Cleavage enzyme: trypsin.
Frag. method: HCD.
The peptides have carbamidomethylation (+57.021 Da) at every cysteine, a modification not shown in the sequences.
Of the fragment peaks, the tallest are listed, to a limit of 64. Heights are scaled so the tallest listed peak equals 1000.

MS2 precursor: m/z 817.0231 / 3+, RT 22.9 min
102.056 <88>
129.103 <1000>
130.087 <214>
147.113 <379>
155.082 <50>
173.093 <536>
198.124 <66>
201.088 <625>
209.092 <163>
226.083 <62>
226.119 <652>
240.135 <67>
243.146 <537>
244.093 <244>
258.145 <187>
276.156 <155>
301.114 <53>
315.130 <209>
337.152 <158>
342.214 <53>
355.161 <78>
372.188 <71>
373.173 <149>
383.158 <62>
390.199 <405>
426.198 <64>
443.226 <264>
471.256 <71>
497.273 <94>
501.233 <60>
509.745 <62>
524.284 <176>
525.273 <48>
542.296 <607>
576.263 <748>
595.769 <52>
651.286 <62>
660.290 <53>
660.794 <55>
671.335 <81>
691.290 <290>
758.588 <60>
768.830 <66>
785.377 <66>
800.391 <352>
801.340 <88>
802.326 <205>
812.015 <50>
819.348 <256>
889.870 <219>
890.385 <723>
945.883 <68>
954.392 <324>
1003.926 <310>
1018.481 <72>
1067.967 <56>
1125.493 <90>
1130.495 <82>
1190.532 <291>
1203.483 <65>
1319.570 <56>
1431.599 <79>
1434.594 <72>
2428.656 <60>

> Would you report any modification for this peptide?
Nope.

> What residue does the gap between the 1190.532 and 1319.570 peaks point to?
The gap comes to 129.038. The residue that fits is glutamate (E), residue mass 129.043.

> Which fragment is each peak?
  102.06 Imm-E
  129.10 y1-H2O
  130.09 y1-NH3
  147.11 y1
  173.09 a2
  201.09 b2
  226.08 int. EN-H2O
  243.15 int. NK
  244.09 int. EN
  258.15 y2-H2O
  276.16 y2
  301.11 int. QDG
  315.13 b3
  342.21 int. NKV
  372.19 y3-H2O
  373.17 y3-NH3
  390.20 y3
  426.20 b4-NH3
  443.23 b4
  471.26 int. ENKV
  501.23 y4-H2O
  509.75 y9++
  524.28 b5-H2O
  525.27 b5-NH3
  542.30 b5
  576.26 y5
  595.77 y11++
  651.29 y12-H2O++
  660.29 y12++
  660.79 y12++ 13C
  671.34 b6
  691.29 y6
  785.38 b7
  801.34 y7-H2O
  802.33 y7-NH3
  819.35 y7
  889.87 y16++
  890.39 y8
  945.88 y17-NH3++
  954.39 y17++
  1003.93 y18++
  1018.48 y9
  1067.97 y19++
  1130.50 b10
  1190.53 y11
  1319.57 y12
  1431.60 b13
  1434.59 y13

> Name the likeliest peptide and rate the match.
AENKVENETDEGDKAQDGENEK
Certainty: 0.99

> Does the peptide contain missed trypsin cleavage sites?
Yes, 2: after K4 and K14.